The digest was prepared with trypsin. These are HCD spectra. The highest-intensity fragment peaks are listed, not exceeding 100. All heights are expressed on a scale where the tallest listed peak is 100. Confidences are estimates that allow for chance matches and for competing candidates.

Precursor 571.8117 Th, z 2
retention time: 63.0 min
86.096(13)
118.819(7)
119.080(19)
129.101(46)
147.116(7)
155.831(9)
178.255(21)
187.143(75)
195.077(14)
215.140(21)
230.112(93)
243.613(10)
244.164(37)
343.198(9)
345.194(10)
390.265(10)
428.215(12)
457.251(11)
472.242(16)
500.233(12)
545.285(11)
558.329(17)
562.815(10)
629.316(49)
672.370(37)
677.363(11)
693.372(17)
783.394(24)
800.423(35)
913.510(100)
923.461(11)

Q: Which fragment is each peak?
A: 244.164 is y2, 558.329 is y5, 672.370 is y6, 800.423 is y7, 913.510 is y8, 457.251 is y8++, 230.112 is b2, 343.198 is b3, 129.101 is y1-H2O, 783.394 is y7-NH3, 562.815 is parent-H2O++, 86.096 is immonium L/I

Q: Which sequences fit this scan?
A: TQLQNGEKPK
Probability correct: 99%

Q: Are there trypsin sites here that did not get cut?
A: No, none.

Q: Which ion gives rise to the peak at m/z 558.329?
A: The ion at m/z 558.329 is y5, corresponding to the last 5 residues (GEKPK), charge 1+.